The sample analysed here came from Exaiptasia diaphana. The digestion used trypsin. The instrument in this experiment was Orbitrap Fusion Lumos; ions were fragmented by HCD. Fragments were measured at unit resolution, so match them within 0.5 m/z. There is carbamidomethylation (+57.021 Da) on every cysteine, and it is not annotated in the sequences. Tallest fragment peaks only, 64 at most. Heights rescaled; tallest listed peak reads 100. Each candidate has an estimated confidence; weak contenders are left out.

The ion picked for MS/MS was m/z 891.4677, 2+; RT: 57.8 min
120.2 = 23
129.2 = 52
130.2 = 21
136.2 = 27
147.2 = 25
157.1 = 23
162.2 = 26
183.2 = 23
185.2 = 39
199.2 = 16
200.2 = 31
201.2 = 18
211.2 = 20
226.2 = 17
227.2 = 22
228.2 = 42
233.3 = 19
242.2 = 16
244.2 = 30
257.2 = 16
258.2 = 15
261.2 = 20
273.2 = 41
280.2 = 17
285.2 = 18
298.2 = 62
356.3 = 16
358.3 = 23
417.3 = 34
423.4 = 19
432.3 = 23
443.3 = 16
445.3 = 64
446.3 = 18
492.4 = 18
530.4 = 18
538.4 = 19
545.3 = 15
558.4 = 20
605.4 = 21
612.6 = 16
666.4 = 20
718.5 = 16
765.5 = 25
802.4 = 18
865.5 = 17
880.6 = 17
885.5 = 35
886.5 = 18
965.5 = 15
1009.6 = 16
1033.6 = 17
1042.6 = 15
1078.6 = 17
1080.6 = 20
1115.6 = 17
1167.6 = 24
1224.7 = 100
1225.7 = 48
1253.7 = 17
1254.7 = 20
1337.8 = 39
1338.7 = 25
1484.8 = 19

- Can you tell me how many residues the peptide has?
  16 residues.

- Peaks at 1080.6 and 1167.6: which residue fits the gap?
  Measured gap 87.0 versus residue mass 87.0: a match to serine (S).

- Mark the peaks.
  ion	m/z
y1 +K	147.2
y3 +YL	423.4
y4 +D	538.4
y5 +K	666.4
y6 +V	765.5
y7 +D	880.6
y8 +E	1009.6
y9 +A	1080.6
y10 +S	1167.6
y11 +G	1224.7
y12 +I	1337.8
y13 +F	1484.8
b2 +SP	185.2
b3 +I	298.2
b4 +F	445.3
b5 +I	558.4
y1-H2O	129.2
y2-H2O	242.2
b3-H2O	280.2
a2	157.1
a4	417.3
a5	530.4
imm F	120.2
imm Y	136.2
b4 13C	446.3
y11 13C	1225.7
y12 13C	1338.7

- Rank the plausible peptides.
  SPIFIGSAEDVKDYLK
Certainty: very strong